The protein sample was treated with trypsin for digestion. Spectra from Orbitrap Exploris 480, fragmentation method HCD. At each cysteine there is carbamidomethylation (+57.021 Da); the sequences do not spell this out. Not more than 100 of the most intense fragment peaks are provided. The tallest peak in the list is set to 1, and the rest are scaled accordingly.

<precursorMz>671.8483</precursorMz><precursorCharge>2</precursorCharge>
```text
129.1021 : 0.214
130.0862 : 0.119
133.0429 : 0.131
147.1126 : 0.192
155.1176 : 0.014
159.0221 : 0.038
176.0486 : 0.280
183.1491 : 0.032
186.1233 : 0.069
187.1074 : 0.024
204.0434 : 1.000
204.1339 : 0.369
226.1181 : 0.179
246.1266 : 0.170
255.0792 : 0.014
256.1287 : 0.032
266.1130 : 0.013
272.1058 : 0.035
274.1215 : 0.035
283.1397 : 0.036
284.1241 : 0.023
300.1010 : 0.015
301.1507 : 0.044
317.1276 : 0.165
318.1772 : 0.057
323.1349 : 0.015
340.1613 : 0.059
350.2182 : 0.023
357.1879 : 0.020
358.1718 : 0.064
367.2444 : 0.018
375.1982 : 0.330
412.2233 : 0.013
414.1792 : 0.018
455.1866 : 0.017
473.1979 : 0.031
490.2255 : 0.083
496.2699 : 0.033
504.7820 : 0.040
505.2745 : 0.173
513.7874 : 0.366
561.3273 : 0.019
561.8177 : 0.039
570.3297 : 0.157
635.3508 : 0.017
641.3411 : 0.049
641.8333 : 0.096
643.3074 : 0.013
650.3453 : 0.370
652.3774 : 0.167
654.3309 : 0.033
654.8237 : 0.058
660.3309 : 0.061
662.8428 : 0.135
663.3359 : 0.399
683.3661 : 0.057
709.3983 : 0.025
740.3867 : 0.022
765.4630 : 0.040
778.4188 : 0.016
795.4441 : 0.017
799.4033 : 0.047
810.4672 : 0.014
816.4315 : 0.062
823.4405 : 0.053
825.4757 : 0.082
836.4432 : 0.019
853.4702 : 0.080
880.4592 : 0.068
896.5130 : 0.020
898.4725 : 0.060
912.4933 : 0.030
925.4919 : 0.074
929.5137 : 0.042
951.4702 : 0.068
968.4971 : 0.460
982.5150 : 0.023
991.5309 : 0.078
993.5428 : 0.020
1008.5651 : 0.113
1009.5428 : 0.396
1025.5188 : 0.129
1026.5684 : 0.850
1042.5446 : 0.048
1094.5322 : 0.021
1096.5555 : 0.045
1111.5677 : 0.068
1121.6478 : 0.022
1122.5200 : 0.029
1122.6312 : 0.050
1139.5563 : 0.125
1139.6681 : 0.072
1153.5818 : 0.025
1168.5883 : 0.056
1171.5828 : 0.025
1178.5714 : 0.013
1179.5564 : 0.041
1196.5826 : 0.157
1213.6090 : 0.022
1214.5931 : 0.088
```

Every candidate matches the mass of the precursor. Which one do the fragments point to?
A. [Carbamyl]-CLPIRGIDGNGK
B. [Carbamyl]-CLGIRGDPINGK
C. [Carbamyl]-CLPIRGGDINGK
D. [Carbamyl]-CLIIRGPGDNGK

Best fit: A
b and y ion matches: 21 for A, 12 for B, 18 for C and 14 for D.

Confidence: 90%
Ion assignments: 129.1021 y1-18 | 130.0862 y1-17 | 133.0429 imm(C(cam)) | 147.1126 y1 | 176.0486 a1 | 186.1233 y2-18 | 187.1074 y2-17 | 204.0434 b1 | 204.1339 y2 | 301.1507 y3-17 | 317.1276 b2 | 318.1772 y3 | 357.1879 y4-18 | 358.1718 y4-17 | 367.2444 int(PIR) | 375.1982 y4 | 414.1792 b3 | 473.1979 y5-17 | 490.2255 y5 | 504.7820 y10-18^2+ | 505.2745 y10-17^2+ | 513.7874 y10^2+ | 561.3273 y11-18^2+ | 561.8177 y11-17^2+ | 570.3297 y11^2+ | 643.3074 y7-17 | 652.3774 int(PIRGID) | 660.3309 y7 | 662.8428 precursor-18^2+ | 663.3359 precursor-17^2+ | 683.3661 b5 | 740.3867 b6 | 799.4033 y8-17 | 816.4315 y8 | 825.4757 a7 | 836.4432 b7-17 | 853.4702 b7 | 912.4933 y9-17 | 929.5137 y9 | 951.4702 b8-17 | 968.4971 b8 | 1008.5651 y10-18 | 1009.5428 y10-17 | 1025.5188 b9 | 1026.5684 y10 | 1111.5677 a10 | 1121.6478 y11-18 | 1122.6312 y11-17 | 1139.5563 b10 | 1168.5883 a11 | 1178.5714 b11-18 | 1179.5564 b11-17 | 1196.5826 b11